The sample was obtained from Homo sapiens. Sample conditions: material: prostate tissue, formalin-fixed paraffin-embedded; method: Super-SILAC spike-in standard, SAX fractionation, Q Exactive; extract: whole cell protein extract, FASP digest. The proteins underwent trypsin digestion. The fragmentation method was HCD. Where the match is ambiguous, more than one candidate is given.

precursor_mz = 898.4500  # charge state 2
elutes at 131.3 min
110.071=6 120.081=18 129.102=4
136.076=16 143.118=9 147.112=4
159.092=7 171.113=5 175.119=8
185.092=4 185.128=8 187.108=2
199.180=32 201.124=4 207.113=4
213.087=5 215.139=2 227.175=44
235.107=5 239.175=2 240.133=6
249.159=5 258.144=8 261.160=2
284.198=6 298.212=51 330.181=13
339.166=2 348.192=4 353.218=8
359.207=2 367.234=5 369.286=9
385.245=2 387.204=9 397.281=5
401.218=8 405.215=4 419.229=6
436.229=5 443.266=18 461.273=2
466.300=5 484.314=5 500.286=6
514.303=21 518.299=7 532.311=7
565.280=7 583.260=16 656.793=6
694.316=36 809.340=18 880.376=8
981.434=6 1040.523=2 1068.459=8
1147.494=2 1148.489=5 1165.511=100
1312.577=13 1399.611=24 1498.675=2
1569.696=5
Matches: {"IIAVSFPSTAN[Deamidated]EENFR": 0.99}
Modifications: deamidation on N11; Share of listed intensity explained: 72%; Protein: Tensin-1 (TNS1, Q9HBL0); Species: Homo sapiens; Observed mass: 1794.885 Da
Matched peaks: 120.08 -> immonium F, 143.12 -> int. AV-28, 171.11 -> int. AV, 175.12 -> y1, 185.09 -> int. PS, 185.13 -> int. IA, 187.11 -> int. VS, 199.18 -> a2, 207.11 -> int. SF-28, 227.18 -> b2, 235.11 -> int. SF, 240.13 -> int. AVS-18, 258.14 -> int. AVS, 284.20 -> int. IAV, 298.21 -> b3, 369.29 -> a4, 397.28 -> b4, 405.22 -> int. AVSF, 436.23 -> y3, 466.30 -> b5-18, 484.31 -> b5, 583.26 -> y10^2, 656.79 -> y11^2, 694.32 -> y5, 809.34 -> y6, 880.38 -> y7, 981.43 -> y8, 1068.46 -> y9, 1147.49 -> y10-18, 1148.49 -> y10-17, 1165.51 -> y10, 1312.58 -> y11, 1399.61 -> y12, 1498.68 -> y13